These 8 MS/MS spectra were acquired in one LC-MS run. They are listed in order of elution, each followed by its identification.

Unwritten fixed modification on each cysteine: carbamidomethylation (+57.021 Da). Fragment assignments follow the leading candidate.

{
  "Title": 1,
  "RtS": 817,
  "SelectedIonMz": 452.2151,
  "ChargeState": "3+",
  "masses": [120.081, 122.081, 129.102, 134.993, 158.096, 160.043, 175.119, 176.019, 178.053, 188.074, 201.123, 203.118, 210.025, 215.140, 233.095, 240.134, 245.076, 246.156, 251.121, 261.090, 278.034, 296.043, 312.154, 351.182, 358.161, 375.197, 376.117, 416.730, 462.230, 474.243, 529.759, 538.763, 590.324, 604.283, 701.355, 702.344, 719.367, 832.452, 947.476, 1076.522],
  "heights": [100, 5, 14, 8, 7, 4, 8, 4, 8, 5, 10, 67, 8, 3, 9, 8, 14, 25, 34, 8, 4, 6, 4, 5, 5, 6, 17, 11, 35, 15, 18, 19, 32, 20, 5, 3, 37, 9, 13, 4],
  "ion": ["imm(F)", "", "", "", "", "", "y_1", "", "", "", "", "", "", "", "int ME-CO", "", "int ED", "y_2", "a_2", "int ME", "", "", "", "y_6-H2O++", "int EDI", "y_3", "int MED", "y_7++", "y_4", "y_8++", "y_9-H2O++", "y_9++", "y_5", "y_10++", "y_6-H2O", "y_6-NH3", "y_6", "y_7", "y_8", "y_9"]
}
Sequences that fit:
  FMEDIEKSEAR [0.99]
Formula: C57H91N15O21S
Mass error: +0.0 ppm
Matched intensity: 73%
Cleavages seen: 10 of 10

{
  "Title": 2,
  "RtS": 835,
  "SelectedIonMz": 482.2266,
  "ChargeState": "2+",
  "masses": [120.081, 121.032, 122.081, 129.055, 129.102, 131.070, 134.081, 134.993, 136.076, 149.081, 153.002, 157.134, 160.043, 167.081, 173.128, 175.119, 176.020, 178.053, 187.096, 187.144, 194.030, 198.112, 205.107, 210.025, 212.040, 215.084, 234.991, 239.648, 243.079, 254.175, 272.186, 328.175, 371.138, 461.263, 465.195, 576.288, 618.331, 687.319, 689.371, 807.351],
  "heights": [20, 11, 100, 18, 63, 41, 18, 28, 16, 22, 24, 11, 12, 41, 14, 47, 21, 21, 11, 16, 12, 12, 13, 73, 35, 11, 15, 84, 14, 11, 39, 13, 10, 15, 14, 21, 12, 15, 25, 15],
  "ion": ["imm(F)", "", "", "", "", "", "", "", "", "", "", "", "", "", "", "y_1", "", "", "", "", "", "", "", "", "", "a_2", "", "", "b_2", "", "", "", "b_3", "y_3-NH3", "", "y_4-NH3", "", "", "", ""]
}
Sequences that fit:
  (-17.03)-QMQDFRR [0.85]
Formula: C40H62N14O12S
Mass error: -0.6 ppm
Matched intensity: 14%
Cleavages seen: 3 of 6

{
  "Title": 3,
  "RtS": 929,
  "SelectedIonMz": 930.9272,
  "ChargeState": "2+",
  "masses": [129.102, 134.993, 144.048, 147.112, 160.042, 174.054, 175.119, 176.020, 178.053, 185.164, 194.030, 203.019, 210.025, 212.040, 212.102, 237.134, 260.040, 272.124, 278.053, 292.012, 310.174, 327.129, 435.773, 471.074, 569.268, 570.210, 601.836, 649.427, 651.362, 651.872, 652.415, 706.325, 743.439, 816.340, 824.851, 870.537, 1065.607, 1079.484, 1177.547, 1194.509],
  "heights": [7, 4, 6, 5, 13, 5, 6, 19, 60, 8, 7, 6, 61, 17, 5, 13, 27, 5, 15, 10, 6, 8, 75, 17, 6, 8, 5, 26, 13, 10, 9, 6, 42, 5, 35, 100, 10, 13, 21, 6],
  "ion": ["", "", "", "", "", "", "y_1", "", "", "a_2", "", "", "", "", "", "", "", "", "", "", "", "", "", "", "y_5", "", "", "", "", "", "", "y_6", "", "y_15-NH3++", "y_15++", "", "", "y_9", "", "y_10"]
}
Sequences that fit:
  LVPNDGADFPEHSSYGR [0.90]
Formula: C81H117N23O28
Mass error: -2.1 ppm
Matched intensity: 12%
Cleavages seen: 6 of 16

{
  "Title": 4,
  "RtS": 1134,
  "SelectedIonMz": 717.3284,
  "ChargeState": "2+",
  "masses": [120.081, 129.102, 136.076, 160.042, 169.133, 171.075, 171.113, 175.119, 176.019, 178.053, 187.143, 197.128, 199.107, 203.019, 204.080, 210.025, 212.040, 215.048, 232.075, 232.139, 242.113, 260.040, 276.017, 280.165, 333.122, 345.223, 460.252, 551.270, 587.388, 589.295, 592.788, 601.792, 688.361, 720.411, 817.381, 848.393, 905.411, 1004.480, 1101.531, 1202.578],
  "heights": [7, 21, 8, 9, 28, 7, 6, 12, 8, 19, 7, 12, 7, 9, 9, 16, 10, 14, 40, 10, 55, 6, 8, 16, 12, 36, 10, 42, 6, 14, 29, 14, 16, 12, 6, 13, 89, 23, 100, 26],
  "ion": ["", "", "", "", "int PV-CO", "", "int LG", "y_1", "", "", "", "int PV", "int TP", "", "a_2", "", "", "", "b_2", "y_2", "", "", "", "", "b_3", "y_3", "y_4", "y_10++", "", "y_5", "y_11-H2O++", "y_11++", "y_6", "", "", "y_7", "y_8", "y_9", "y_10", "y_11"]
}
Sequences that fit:
  ACTPVGCVEDLGR [0.99]
Formula: C57H96N18O21S2
Mass error: -1.1 ppm
Matched intensity: 69%
Cleavages seen: 11 of 12

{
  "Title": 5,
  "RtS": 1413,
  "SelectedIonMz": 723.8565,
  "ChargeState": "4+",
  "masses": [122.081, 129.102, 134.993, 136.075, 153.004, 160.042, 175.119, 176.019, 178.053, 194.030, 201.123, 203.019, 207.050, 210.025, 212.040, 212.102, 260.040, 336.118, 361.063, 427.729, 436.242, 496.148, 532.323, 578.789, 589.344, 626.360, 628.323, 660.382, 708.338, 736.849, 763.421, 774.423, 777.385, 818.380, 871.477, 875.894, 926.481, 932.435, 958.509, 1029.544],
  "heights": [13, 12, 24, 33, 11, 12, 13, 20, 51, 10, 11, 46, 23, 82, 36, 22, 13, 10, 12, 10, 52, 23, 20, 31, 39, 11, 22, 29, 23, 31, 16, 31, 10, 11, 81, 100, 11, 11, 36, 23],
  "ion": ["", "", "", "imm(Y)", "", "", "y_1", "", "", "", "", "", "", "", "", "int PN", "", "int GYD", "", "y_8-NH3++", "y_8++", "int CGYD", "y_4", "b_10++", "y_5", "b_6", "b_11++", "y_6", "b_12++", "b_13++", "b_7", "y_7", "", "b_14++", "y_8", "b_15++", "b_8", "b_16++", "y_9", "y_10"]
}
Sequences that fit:
  GLREGLHYTEVCGYDIASPNAGPLFR [0.99]
Formula: C128H194N36O39S
Mass error: -1.9 ppm
Matched intensity: 64%
Cleavages seen: 17 of 25

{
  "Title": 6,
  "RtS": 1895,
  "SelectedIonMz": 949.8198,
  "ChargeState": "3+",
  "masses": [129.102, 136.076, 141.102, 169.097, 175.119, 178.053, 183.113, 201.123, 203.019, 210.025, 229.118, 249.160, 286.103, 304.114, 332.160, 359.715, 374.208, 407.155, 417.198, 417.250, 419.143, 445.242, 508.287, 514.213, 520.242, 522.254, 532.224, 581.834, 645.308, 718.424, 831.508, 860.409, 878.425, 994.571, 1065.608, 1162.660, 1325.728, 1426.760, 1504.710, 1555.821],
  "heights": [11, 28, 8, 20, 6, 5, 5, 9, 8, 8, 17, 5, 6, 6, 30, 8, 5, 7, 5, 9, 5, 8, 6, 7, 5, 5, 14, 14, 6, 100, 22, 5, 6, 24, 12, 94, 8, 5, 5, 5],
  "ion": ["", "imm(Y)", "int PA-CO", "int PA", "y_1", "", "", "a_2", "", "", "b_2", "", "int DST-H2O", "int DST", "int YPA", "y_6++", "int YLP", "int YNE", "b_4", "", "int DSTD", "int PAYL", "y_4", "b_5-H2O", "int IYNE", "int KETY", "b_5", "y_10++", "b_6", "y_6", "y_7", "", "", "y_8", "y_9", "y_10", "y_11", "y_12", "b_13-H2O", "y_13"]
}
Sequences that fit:
  LDSTDIYNELKETYPAYLPLYVAR [0.99]
Formula: C132H199N29O41
Mass error: -0.1 ppm
Matched intensity: 89%
Cleavages seen: 14 of 23

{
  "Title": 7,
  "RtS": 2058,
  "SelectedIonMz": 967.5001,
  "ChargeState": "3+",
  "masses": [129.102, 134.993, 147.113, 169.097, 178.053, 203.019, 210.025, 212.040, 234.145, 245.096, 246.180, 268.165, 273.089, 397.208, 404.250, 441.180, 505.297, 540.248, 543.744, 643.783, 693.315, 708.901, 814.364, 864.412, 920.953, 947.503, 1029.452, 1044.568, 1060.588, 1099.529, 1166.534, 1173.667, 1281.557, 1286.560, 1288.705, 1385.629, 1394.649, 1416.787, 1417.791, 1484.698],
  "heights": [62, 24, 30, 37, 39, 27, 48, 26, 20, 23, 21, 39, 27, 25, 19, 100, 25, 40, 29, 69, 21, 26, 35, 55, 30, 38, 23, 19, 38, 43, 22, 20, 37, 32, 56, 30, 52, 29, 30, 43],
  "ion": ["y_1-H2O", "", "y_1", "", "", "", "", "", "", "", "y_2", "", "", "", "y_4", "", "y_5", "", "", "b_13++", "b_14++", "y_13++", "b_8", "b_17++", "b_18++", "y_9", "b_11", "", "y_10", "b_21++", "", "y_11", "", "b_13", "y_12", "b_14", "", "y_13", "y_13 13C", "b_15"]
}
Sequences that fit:
  AEPSRGTDSGAQEVVKDILEDVVTSAVK [0.98]
Formula: C122H206N34O47
Mass error: +0.3 ppm
Matched intensity: 55%
Cleavages seen: 14 of 27

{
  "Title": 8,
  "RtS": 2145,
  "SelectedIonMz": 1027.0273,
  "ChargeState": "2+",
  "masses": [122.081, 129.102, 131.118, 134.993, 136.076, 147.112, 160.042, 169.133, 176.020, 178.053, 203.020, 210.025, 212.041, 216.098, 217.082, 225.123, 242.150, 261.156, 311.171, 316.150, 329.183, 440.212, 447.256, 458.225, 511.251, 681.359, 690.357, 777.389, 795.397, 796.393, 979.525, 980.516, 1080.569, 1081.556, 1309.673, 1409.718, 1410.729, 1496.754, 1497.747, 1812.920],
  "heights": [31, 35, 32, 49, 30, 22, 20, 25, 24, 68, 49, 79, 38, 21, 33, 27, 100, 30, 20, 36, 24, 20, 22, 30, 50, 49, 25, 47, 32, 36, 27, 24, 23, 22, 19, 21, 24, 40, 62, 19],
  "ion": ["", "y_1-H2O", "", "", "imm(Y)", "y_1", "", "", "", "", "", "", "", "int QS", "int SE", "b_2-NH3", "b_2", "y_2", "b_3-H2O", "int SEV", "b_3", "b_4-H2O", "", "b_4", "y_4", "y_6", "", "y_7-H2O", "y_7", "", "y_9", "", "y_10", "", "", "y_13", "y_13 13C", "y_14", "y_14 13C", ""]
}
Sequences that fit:
  LQSEVSTDLTAINGLSYNK [0.99]
Formula: C88H145N23O33
Mass error: +1.2 ppm
Matched intensity: 58%
Cleavages seen: 12 of 18

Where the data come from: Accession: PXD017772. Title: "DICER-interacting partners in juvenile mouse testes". The sample under study is from Mus musculus. Experimental condition: material: testis lysate; time: 17-18 days postpartum; treatment: anti-DICER immunoprecipitation; extract: immunoprecipitate, on-bead trypsin digest. Cleaved with trypsin. Measured on Q Exactive HF-X (HCD).